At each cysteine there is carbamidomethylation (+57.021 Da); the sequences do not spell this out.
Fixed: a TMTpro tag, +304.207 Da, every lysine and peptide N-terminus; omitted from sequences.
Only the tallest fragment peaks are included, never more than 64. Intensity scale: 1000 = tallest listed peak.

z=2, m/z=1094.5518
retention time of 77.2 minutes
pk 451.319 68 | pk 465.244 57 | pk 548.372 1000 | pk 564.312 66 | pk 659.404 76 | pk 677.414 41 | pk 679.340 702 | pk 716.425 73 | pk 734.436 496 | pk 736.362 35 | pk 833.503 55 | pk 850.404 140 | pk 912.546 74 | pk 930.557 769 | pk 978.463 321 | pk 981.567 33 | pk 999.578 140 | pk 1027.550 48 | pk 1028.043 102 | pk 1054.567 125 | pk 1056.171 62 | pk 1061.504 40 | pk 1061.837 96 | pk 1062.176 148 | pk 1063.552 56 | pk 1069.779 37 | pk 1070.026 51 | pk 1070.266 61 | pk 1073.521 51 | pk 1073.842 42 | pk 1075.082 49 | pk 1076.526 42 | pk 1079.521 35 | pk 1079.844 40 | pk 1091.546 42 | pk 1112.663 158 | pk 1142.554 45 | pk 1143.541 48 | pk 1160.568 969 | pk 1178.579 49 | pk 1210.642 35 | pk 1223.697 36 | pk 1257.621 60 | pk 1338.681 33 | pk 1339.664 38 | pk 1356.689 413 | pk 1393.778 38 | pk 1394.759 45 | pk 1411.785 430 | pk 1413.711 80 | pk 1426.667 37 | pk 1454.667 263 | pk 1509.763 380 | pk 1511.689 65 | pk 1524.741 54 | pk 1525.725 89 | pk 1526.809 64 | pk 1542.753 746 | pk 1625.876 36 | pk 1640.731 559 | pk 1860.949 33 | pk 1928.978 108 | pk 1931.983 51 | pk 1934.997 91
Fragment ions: 451.319 = y1 | 465.244 = b1 | 548.372 = y2 | 564.312 = b2 | 659.404 = y3-H2O | 677.414 = y3 | 679.340 = b3 | 716.425 = y4-H2O | 734.436 = y4 | 736.362 = b4 | 833.503 = y5 | 850.404 = b5 | 912.546 = y6-H2O | 930.557 = y6 | 978.463 = b6 | 999.578 = y7-H3PO4 | 1063.552 = a7 | 1091.546 = b7 | 1112.663 = y8-H3PO4 | 1160.568 = b8-H3PO4 | 1210.642 = y8 | 1257.621 = b9-H3PO4 | 1356.689 = b10-H3PO4 | 1411.785 = y11-H3PO4 | 1413.711 = b11-H3PO4 | 1426.667 = a10 | 1454.667 = b10 | 1509.763 = y11 | 1511.689 = b11 | 1526.809 = y12-H3PO4 | 1542.753 = b12-H3PO4 | 1625.876 = y13-H3PO4 | 1640.731 = b12
Assignment: CVDGNQLS[Phospho]PVGEPK (confident)
Error: -0.1 ppm; Intensity explained: 82%; Bond coverage: 13 of 13; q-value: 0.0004; Protein match: Liprin-beta-2 (Ppfibp2, O35711); Protein positions: 398-411; Taxon: Mus musculus; Measured neutral mass: 2187.089 Da; Residues whose order the peaks leave open: none

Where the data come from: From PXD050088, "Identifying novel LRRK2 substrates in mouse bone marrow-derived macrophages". Sample source (organism): Mus musculus. Experimental condition: material: bone marrow-derived macrophages. Protein cleavage by trypsin. Measured on Orbitrap Eclipse (CID).